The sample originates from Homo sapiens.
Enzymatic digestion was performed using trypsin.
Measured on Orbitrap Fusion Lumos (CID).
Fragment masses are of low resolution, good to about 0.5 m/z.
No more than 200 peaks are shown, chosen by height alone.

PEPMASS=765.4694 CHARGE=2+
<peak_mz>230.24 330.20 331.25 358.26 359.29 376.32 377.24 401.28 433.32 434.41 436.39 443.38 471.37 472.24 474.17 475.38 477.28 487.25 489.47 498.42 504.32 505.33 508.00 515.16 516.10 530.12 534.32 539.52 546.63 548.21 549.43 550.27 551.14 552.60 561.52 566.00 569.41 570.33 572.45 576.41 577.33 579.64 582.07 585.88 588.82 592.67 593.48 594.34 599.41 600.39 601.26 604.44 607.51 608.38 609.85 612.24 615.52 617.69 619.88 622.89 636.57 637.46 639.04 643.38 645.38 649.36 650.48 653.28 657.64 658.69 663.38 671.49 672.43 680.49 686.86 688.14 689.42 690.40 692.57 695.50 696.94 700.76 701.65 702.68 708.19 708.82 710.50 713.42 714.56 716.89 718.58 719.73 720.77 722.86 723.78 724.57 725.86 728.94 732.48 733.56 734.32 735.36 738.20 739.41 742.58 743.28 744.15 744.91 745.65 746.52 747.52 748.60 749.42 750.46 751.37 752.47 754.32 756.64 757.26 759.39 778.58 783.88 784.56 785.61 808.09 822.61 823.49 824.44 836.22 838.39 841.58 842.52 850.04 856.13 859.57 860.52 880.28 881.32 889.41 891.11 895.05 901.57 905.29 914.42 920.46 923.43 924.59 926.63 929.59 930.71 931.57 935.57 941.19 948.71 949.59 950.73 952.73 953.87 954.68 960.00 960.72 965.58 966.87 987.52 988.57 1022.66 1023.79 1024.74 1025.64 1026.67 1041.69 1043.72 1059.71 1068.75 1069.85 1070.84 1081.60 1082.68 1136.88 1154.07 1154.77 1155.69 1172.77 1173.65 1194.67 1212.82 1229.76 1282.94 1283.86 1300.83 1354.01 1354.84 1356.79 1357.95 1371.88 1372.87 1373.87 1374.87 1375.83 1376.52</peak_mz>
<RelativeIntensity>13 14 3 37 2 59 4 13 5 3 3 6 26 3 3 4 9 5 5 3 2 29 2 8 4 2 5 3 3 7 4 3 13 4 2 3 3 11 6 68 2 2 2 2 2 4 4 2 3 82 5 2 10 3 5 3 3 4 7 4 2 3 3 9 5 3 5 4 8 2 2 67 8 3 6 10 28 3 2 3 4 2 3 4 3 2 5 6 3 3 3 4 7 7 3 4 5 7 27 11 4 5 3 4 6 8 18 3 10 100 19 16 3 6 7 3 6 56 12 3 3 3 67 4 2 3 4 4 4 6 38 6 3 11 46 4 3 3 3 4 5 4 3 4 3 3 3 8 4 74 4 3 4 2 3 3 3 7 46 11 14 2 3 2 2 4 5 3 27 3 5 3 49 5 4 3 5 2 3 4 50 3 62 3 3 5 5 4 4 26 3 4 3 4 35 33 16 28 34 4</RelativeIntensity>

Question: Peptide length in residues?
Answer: It contains 10 residues.

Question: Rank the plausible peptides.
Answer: (tmt)-QLEALGLAEK(tmt) (99%)

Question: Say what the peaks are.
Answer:
376.32	y1
505.33	y2
576.41	y3
689.42	y4
746.52	y5
859.57	y6
930.71	y7
1059.71	y8
1172.77	y9
358.26	b1
471.37	b2
600.39	b3
671.49	b4
784.56	b5
841.58	b6
954.68	b7
1025.64	b8
1154.77	b9
1041.69	y8-H2O
823.49	b6-H2O
330.20	a1
443.38	a2
572.45	a3
643.38	a4
756.64	prec-H2O^2
377.24	y1 isotope
472.24	b2 isotope
577.33	y3 isotope
601.26	b3 isotope
690.40	y4 isotope
747.52	y5 isotope
785.61	b5 isotope
860.52	y6 isotope
931.57	y7 isotope
1026.67	b8 isotope
1173.65	y9 isotope

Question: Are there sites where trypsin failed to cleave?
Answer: No.

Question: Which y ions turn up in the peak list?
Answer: y1, y2, y3, y4, y5, y6, y7, y8 and y9.